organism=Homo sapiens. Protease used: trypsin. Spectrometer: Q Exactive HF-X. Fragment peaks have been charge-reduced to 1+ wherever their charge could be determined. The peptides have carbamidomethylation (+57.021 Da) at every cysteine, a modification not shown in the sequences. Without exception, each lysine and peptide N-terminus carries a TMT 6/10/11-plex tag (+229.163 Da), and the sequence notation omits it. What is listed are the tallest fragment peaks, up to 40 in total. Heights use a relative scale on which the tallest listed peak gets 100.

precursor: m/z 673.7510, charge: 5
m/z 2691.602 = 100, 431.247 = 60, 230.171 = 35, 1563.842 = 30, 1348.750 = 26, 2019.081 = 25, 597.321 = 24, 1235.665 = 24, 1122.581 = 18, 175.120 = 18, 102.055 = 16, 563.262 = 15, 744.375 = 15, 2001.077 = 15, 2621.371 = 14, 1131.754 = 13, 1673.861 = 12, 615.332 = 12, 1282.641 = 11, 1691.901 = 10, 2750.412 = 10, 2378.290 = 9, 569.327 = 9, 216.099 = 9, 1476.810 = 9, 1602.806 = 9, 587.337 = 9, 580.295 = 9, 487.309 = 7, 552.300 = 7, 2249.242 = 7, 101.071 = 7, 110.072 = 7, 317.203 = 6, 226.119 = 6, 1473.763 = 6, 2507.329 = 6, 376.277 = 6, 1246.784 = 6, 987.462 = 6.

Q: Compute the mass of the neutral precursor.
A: Multiplying (m/z − 1.00728) by 5 gives a neutral mass of 3363.719 Da.

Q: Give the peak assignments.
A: 175.12 y1, 563.26 y4, 1122.58 y7, 1235.67 y8, 1348.75 y9, 1476.81 y10, 1563.84 y11, 1691.90 y12, 2249.24 y15, 2378.29 y16, 2507.33 y17, 2621.37 y18, 2750.41 y19, 317.20 b1, 431.25 b2, 615.33 b4, 744.38 b5, 987.46 b7, 1473.76 b9, 1602.81 b10, 597.32 b4-H2O, 587.34 a4, 216.10 int(QS), 487.31 int(EK), 101.07 imm Q, 102.06 imm E, 230.17 cleaved tag

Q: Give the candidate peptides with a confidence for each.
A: SNPSENEEKEAQSQLIKSDEMQR
Est. probability: 0.99

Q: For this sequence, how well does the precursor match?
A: From the calculated m/z, 673.7510, an error of 0.0 ppm follows.

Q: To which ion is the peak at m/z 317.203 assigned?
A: Identity of m/z 317.203: b1 - the first residue (S), charge 1+.